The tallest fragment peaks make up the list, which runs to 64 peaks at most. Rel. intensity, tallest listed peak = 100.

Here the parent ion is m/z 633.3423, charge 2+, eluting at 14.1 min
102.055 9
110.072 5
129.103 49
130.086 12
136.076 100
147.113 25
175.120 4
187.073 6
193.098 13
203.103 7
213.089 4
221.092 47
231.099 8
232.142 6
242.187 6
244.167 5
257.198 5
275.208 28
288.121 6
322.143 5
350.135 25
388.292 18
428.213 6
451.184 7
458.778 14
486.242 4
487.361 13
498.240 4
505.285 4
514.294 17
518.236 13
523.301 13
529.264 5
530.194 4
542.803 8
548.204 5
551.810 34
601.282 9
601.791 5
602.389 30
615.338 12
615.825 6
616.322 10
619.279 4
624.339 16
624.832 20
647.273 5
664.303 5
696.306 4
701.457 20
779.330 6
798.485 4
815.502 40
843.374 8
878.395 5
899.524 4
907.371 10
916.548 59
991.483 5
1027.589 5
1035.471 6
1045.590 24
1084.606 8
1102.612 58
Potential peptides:
1. YGETNVDVIKK, weak
2. YGETNVDVLKK, weak
The sequence fits with Ile and with Leu.
Annotated peaks (best match): {"136.076": "immonium Y", "916.548": "y_8", "1102.612": "y_10", "129.103": "y_1-H2O", "221.092": "b_2", "815.502": "y_7", "551.810": "y_10++", "602.389": "y_5", "275.208": "y_2", "147.113": "y_1", "350.135": "b_3", "1045.590": "y_9", "624.832": "precursor-NH3++", "701.457": "y_6", "388.292": "y_3", "514.294": "y_9-H2O++", "624.339": "precursor-H2O++", "458.778": "y_8++", "487.361": "y_4", "523.301": "y_9++", "193.098": "a_2", "130.086": "y_1-NH3", "102.055": "immonium E", "231.099": "int(ET)", "542.803": "y_10-H2O++", "1084.606": "y_10-H2O", "203.103": "int(ET-CO)", "451.184": "b_4", "779.330": "b_7", "428.213": "int(NVDV)", "187.073": "int(GE)", "242.187": "int(IK)", "288.121": "int(GET)", "878.395": "b_8", "257.198": "y_2-H2O", "548.204": "b_5-NH3", "1027.589": "y_9-H2O", "322.143": "a_3", "991.483": "b_9", "647.273": "b_6-NH3", "213.089": "int(ET-H2O)", "899.524": "y_8-NH3"}

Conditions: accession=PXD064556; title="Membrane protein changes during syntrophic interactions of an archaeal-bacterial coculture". The study covers Nitratidesulfovibrio vulgaris str. Hildenborough and Methanococcus maripaludis S2. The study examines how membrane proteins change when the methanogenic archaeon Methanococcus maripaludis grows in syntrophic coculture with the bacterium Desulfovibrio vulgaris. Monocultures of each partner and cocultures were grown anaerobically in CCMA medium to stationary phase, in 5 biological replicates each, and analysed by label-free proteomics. Recorded for this sample: treatment: monoculture; material: whole cells; medium: CCMA medium, anaerobic, 37 °C; time: stationary phase. Enzyme used for proteolysis: trypsin. Instrument: Orbitrap Exploris 480 (fragmentation by HCD).